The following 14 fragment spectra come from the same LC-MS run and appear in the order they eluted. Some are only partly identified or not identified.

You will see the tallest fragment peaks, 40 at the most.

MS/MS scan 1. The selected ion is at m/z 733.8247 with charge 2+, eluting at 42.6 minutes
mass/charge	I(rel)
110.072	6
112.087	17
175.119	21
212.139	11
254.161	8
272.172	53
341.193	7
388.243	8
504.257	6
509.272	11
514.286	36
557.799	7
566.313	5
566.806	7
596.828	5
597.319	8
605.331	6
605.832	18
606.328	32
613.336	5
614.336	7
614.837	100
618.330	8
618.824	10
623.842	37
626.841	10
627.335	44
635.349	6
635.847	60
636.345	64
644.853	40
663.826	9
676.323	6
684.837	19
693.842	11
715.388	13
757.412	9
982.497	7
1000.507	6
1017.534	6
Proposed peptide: [iTRAQ4plex]-SRGS[Phospho]PRYS[Phospho]PR (95%)
Peak identities: 112.087 [R-NH3 immonium], 175.119 [y1], 254.161 [y2-H2O], 272.172 [y2], 341.193 [y3-H3PO4], 388.243 [b2], 504.257 [y4-H3PO4], 514.286 [b4-H3PO4], 684.837 [precursor-H3PO4 2+], 757.412 [y6-H3PO4]

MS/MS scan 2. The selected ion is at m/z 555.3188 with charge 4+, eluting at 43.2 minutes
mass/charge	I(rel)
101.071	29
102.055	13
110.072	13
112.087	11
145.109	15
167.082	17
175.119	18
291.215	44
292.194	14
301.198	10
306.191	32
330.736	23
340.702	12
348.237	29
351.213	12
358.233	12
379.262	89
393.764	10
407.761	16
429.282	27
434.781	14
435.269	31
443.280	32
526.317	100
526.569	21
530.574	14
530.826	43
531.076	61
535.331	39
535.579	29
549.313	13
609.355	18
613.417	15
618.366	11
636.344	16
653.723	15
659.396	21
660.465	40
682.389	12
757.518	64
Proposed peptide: [iTRAQ4plex]-GRPSK[iTRAQ4plex]APS[Phospho]PSQPPK[iTRAQ4plex]K[iTRAQ4plex] (98%)
Peak identities: 101.071 [Q immonium], 112.087 [R-NH3 immonium], 145.109 [intact tag], 291.215 [y1], 330.736 [y3 2+], 358.233 [b2], 379.262 [y4 2+], 407.761 [b5 2+], 434.781 [y5-NH3 2+], 443.280 [b6 2+], 526.317 [b8-H3PO4 2+], 530.826 [precursor-H3PO4 4+], 531.076 [precursor-H3PO4 4+ 13C], 535.331 [y7 2+], 660.465 [y3], 682.389 [b11-H3PO4 2+], 757.518 [y4]

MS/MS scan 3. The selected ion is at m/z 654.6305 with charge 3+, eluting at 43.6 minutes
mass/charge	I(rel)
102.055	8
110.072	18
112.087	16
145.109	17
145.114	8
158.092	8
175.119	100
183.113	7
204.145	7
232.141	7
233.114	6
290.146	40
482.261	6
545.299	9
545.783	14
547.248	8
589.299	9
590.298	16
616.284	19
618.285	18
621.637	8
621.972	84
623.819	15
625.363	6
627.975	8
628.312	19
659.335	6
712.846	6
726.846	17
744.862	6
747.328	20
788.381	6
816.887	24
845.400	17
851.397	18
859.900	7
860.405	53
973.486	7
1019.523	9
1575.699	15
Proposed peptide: [iTRAQ4plex]-SGSGS[Phospho]GGASAK[iTRAQ4plex]EAQEDR (90%) or [iTRAQ4plex]-SGS[Phospho]GSGGASAK[iTRAQ4plex]EAQEDR (10%)
Peak identities under the best match: 102.055 [E immonium], 112.087 [R-NH3 immonium], 145.109 [intact tag], 158.092 [y1-NH3], 175.119 [y1], 204.145 [a1], 232.141 [b1], 290.146 [y2], 545.783 [y8 2+], 547.248 [y4], 589.299 [y9 2+], 616.284 [b7-H3PO4], 618.285 [y5], 621.972 [precursor-H3PO4 3+], 623.819 [b12-H3PO4 2+], 659.335 [b13-H3PO4 2+], 744.862 [y14-H3PO4 2+], 747.328 [y6], 788.381 [y15-H3PO4 2+], 816.887 [y16-H3PO4 2+], 1019.523 [y7]

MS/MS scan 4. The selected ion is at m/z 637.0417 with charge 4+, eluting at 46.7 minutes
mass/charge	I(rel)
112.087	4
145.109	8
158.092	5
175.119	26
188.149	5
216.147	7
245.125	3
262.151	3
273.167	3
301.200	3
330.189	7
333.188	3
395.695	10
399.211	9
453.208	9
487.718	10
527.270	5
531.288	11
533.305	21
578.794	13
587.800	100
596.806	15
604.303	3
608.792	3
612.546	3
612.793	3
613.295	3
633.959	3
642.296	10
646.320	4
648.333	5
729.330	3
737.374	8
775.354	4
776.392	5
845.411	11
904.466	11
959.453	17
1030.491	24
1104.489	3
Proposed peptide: [iTRAQ4plex]-TDRGTDDS[Phospho]PK[iTRAQ4plex]NSQEDLQDR (90%)
Peak identities: 112.087 [R-NH3 immonium], 145.109 [intact tag], 158.092 [y1-NH3], 175.119 [y1], 333.188 [a2], 395.695 [b6 2+], 453.208 [b7 2+], 487.718 [b8-H3PO4 2+], 531.288 [y4], 612.546 [precursor-H3PO4 4+], 612.793 [precursor-H3PO4 4+ 13C], 646.320 [y5], 737.374 [y11 2+], 775.354 [y6], 1104.489 [y9]

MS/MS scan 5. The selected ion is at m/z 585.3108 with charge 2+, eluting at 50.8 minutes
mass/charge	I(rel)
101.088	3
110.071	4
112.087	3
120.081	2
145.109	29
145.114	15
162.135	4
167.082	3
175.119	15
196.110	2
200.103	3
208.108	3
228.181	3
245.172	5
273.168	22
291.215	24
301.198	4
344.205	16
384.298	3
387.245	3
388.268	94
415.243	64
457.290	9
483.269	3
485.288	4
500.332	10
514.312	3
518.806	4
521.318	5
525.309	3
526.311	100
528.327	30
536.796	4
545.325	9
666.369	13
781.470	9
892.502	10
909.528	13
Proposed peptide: [iTRAQ4plex]-QAALSS[Phospho]PK[iTRAQ4plex] (95%) or [iTRAQ4plex]-QAALS[Phospho]SPK[iTRAQ4plex] (5%)
Peak identities under the best match: 145.109 [intact tag], 245.172 [a1], 273.168 [b1], 291.215 [y1], 344.205 [b2], 387.245 [a3], 388.268 [y2], 415.243 [b3], 457.290 [y3-H3PO4], 500.332 [a4], 528.327 [b4]

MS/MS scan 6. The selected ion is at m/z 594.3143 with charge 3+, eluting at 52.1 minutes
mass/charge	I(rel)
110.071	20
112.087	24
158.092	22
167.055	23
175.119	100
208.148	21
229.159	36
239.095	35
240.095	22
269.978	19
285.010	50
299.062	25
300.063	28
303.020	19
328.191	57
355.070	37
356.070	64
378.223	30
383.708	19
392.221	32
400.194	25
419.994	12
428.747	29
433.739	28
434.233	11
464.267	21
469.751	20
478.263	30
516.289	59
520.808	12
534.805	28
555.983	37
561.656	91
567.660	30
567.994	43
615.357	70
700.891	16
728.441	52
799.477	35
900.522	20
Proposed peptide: [iTRAQ4plex]-RRES[Phospho]QTALVVNQR (99%)
Peak identities: 112.087 [R-NH3 immonium], 158.092 [y1-NH3], 175.119 [y1], 229.159 [b2 2+], 328.191 [b4-H3PO4 2+], 392.221 [b5-H3PO4 2+], 400.194 [y3-NH3], 478.263 [b7-H3PO4 2+], 516.289 [y4], 534.805 [b8-H3PO4 2+], 561.656 [precursor-H3PO4 3+], 615.357 [y5], 728.441 [y6], 799.477 [y7], 900.522 [y8]

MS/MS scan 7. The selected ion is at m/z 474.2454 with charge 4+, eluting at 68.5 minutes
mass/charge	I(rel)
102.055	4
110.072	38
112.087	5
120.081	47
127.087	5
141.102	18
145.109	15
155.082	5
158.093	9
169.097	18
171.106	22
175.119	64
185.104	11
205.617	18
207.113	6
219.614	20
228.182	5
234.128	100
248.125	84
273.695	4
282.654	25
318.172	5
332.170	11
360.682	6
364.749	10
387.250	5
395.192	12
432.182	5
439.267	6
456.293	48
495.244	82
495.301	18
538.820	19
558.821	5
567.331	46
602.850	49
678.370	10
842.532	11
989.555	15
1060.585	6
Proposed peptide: [iTRAQ4plex]-SHS[Phospho]GPAGSFNK[iTRAQ4plex]PAIR (60%) or [iTRAQ4plex]-S[Phospho]HSGPAGSFNK[iTRAQ4plex]PAIR (40%)
Peak identities under the best match: 110.072 [H immonium], 112.087 [R-NH3 immonium], 120.081 [F immonium], 127.087 [internal GP-CO], 141.102 [internal PA-CO], 145.109 [intact tag], 155.082 [internal GP], 158.093 [y1-NH3], 169.097 [internal PA], 175.119 [y1], 185.104 [b2 2+], 219.614 [b3-H3PO4 2+], 248.125 [b4-H3PO4 2+], 332.170 [b6-H3PO4 2+], 360.682 [b7-H3PO4 2+], 364.749 [y5 2+], 387.250 [internal NK[iTRAQ4plex]], 439.267 [y4-NH3], 456.293 [y4], 495.244 [b4-H3PO4], 495.301 [y7 2+], 538.820 [y8 2+], 558.821 [y9-NH3 2+], 567.331 [y9 2+], 602.850 [y10 2+], 842.532 [y6]

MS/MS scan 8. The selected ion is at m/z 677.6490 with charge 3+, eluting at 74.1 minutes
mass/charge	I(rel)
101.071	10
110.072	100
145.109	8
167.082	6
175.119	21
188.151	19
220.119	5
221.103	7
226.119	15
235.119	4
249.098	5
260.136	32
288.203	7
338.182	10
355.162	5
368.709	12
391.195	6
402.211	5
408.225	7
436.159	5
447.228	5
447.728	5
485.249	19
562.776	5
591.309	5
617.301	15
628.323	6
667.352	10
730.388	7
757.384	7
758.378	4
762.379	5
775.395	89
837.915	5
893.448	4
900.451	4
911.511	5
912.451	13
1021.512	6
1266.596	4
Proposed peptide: [iTRAQ4plex]-DPQLS[Phospho]PEQHPSSLSER (99%)
Peak identities: 101.071 [Q immonium], 110.072 [H immonium], 145.109 [intact tag], 175.119 [y1], 226.119 [internal PQ], 235.119 [internal HP], 260.136 [b1], 355.162 [internal PEQ], 391.195 [y3], 447.728 [y8-H2O 2+], 485.249 [b3], 591.309 [y5], 667.352 [b5-H3PO4], 757.384 [y7-H2O], 775.395 [y7], 893.448 [b7-H3PO4], 912.451 [y8], 1021.512 [b8-H3PO4], 1266.596 [y11]

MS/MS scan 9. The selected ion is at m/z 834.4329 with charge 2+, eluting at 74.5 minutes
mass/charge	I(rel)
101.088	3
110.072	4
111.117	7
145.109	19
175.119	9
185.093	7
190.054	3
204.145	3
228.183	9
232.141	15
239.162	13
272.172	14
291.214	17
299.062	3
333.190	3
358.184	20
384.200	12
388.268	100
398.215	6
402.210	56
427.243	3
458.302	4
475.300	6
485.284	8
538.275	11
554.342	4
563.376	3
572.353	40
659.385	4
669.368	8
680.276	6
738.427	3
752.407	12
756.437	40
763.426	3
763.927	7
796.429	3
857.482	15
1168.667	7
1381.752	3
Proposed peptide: [iTRAQ4plex]-STS[Phospho]PTLTPSPSPK[iTRAQ4plex] (99%)
Peak identities: 145.109 [intact tag], 185.093 [internal PS], 204.145 [a1], 232.141 [b1], 291.214 [y1], 333.190 [b2], 388.268 [y2], 402.210 [b3-H3PO4], 475.300 [y3], 554.342 [y4-H2O], 572.353 [y4], 659.385 [y5], 680.276 [b5-H2O], 738.427 [y6-H2O], 756.437 [y6], 857.482 [y7], 1168.667 [y10]

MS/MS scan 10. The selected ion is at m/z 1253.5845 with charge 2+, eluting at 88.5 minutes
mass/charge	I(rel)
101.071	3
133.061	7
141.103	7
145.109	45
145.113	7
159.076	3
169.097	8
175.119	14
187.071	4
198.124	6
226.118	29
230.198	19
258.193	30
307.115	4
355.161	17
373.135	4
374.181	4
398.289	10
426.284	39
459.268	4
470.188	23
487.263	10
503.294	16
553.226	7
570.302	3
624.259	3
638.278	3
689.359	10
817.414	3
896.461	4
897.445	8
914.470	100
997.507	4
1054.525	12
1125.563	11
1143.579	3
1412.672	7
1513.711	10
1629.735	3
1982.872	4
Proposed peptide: [iTRAQ4plex]-LPAPQEDTASEAGT[Phospho]PQGEVQTR (98%)
Peak identities: 101.071 [Q immonium], 141.103 [internal PA-CO], 145.109 [intact tag], 159.076 [internal AS], 169.097 [internal PA], 175.119 [y1], 187.071 [internal GE], 198.124 [internal PQ-CO], 226.118 [internal PQ], 230.198 [a1], 258.193 [b1], 355.161 [internal PQE], 373.135 [internal QED], 398.289 [a3], 426.284 [b3], 470.188 [internal PQED], 503.294 [y4], 638.278 [internal PAPQED], 689.359 [y6], 817.414 [y7], 896.461 [y8-H2O], 897.445 [y8-NH3], 914.470 [y8], 997.507 [y9-H3PO4], 1054.525 [y10-H3PO4], 1125.563 [y11-H3PO4], 1412.672 [y14-H3PO4]

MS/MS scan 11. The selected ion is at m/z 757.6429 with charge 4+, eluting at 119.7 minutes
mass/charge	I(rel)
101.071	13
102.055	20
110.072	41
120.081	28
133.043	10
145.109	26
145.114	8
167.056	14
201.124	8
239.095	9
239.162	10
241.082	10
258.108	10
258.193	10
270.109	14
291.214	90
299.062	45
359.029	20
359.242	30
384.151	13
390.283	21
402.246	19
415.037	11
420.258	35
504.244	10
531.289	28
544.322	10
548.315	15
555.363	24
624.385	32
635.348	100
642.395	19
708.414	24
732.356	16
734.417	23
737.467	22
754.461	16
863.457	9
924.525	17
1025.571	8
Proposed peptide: [iTRAQ4plex]-LTPVSLSNS[Phospho]PIK[iTRAQ4plex]GVDC[Carbamidomethyl]QEVSQEK[iTRAQ4plex] (75%) or [iTRAQ4plex]-LTPVSLS[Phospho]NSPIK[iTRAQ4plex]GVDC[Carbamidomethyl]QEVSQEK[iTRAQ4plex] (20%)
Peak identities under the best match: 101.071 [Q immonium], 102.055 [E immonium], 133.043 [C(cam) immonium], 145.109 [intact tag], 201.124 [internal SL], 258.108 [internal QE], 258.193 [b1], 291.214 [y1], 359.242 [b2], 402.246 [y2-H2O], 420.258 [y2], 531.289 [y3-NH3], 544.322 [internal K[iTRAQ4plex]GVD], 548.315 [y3], 555.363 [b4], 624.385 [b5-H2O], 635.348 [y4], 642.395 [b5], 734.417 [y5], 737.467 [b6-H2O], 754.461 [b12-H3PO4 2+], 863.457 [y6], 1025.571 [b9-H3PO4]

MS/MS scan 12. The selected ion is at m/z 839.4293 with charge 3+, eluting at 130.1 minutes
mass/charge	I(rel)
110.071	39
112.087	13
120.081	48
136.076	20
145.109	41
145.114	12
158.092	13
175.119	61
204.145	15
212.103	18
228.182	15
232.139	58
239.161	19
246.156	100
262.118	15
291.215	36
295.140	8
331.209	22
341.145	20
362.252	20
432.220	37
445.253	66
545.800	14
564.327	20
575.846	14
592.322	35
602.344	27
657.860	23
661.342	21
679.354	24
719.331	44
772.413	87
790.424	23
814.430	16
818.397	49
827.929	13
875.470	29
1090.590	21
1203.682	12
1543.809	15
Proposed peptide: [iTRAQ4plex]-SVNFSLT[Phospho]PNEIK[iTRAQ4plex]VSAEGEAR (98%)
Peak identities: 112.087 [R-NH3 immonium], 120.081 [F immonium], 145.109 [intact tag], 158.092 [y1-NH3], 175.119 [y1], 204.145 [a1], 212.103 [internal PN], 232.139 [b1], 246.156 [y2], 262.118 [internal NF], 331.209 [b2], 341.145 [internal PNE], 432.220 [y4], 445.253 [b3], 545.800 [y9 2+], 564.327 [a4], 592.322 [b4], 602.344 [y10 2+], 657.860 [y11-H2O 2+], 661.342 [b5-H2O], 679.354 [b5], 719.331 [y7], 772.413 [y13 2+], 818.397 [y8], 875.470 [b7-H3PO4], 1090.590 [y9], 1203.682 [y10], 1543.809 [y13]

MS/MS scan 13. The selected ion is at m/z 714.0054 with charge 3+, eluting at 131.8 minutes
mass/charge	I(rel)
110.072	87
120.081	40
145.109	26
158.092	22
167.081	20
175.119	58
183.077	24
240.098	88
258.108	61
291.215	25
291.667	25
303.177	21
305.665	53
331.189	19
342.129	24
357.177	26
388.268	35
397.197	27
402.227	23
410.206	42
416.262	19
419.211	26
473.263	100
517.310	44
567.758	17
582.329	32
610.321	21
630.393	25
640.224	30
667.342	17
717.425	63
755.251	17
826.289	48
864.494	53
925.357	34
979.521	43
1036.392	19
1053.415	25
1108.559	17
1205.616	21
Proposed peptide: [iTRAQ4plex]-WAAHGTS[Phospho]PEDFSLTLGAR (85%) or [iTRAQ4plex]-WAAHGT[Phospho]SPEDFSLTLGAR (10%)
Peak identities under the best match: 110.072 [H immonium], 120.081 [F immonium], 145.109 [intact tag], 158.092 [y1-NH3], 175.119 [y1], 303.177 [y3], 305.665 [b4 2+], 331.189 [b1], 342.129 [internal PED], 402.227 [b2], 416.262 [y4], 419.211 [b7-H3PO4 2+], 473.263 [b3], 517.310 [y5], 582.329 [a4], 610.321 [b4], 630.393 [y6], 667.342 [b5], 717.425 [y7], 864.494 [y8], 979.521 [y9], 1108.559 [y10], 1205.616 [y11]

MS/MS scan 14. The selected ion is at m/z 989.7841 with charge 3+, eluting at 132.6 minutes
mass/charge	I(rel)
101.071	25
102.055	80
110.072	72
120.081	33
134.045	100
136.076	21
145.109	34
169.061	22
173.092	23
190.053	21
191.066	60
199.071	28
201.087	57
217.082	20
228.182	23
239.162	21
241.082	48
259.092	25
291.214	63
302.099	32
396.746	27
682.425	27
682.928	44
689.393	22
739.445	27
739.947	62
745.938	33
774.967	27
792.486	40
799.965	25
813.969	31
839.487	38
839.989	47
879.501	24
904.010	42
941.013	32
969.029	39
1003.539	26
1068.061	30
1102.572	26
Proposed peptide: [iTRAQ4plex]-K[iTRAQ4plex]FVEWLK[iTRAQ4plex]NAEEES[Phospho]ESEAEEGD (45%) or [iTRAQ4plex]-K[iTRAQ4plex]FVEWLK[iTRAQ4plex]NAEEESES[Phospho]EAEEGD (40%)
Peak identities under the best match: 102.055 [E immonium], 120.081 [F immonium], 134.045 [y1], 145.109 [intact tag], 191.066 [y2], 302.099 [y3-H2O], 396.746 [b4 2+], 682.425 [b7 2+], 682.928 [b7 2+ 13C], 739.445 [b8 2+], 774.967 [b9 2+], 792.486 [b4], 839.487 [b10 2+], 839.989 [b10 2+ 13C], 904.010 [b11 2+]

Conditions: Material from Mus musculus was analysed. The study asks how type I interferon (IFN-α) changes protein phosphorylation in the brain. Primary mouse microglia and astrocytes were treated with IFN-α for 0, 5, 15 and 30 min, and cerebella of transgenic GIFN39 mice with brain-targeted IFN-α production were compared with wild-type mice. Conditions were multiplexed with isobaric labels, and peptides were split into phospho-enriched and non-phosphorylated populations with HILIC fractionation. Sample details: material: primary astrocytes; extract: singly phosphorylated peptides; fraction: 2. Peptides were produced with trypsin as the protease. Instrument | Q Exactive.